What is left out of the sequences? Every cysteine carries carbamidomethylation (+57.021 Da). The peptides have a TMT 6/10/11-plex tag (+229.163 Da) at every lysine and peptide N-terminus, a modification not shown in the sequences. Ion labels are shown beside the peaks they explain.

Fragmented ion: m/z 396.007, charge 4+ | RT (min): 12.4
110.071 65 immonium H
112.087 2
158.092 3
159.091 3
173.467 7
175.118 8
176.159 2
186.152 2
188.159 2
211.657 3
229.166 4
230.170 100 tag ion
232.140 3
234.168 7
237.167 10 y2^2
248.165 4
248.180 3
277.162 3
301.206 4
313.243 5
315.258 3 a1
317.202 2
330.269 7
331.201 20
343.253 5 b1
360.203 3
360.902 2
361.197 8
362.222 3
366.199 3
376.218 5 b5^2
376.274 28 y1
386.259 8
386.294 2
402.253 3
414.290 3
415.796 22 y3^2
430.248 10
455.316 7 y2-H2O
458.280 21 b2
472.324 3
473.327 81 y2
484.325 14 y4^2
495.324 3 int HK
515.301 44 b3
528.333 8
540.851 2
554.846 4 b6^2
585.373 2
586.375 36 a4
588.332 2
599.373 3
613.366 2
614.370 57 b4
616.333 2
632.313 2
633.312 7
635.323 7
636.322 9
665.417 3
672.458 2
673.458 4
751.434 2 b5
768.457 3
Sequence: LDGVHKPK (secure, 99%)
Mods: only the fixed ones
Molecular formula: C64[13C]12H128N15[15N]3O17
Calculated monoisotopic mass: 1580.0018 Da
Cleavages seen: 7 of 7
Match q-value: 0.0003
Order not fixed by the main ion series: none

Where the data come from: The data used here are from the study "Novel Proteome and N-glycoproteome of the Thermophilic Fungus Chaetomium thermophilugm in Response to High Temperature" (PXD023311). Source species: Thermochaetoides thermophila. Digestion of the proteins employed trypsin. Measured on Q Exactive Plus (HCD).